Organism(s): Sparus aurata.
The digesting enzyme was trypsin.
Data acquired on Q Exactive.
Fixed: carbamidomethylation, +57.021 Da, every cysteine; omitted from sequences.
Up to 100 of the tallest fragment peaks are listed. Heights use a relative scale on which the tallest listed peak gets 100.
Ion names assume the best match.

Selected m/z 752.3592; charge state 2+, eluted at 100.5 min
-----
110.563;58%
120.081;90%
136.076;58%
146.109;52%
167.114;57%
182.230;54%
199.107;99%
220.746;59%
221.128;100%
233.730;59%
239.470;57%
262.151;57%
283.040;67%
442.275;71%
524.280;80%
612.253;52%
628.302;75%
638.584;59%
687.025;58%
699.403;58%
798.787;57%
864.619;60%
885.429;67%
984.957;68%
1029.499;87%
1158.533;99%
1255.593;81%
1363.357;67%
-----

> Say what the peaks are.
120.081 = immonium F, 136.076 = immonium Y, 221.128 = a2, 262.151 = y2, 524.280 = y4, 628.302 = y11++, 1029.499 = y9, 1158.533 = y10, 1255.593 = y11

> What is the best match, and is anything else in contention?
TFPEGSFDVVYSR
Confidence in the match: 99%
Alternatives: none found

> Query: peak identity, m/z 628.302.
The signal at m/z 628.302 is annotated y11++: the last 11 residues (PEGSFDVVYSR), charge 2+.

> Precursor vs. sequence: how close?
Error in ppm: -0.2 (calculated m/z 752.3594).

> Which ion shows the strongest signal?
The signal at m/z 221.128 corresponds to a2, namely the first 2 residues (TF), charge 1+, minus CO.

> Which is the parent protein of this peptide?
phosphoethanolamine N-methyltransferase (pmt, A0A671VYI3), residues 344 to 356.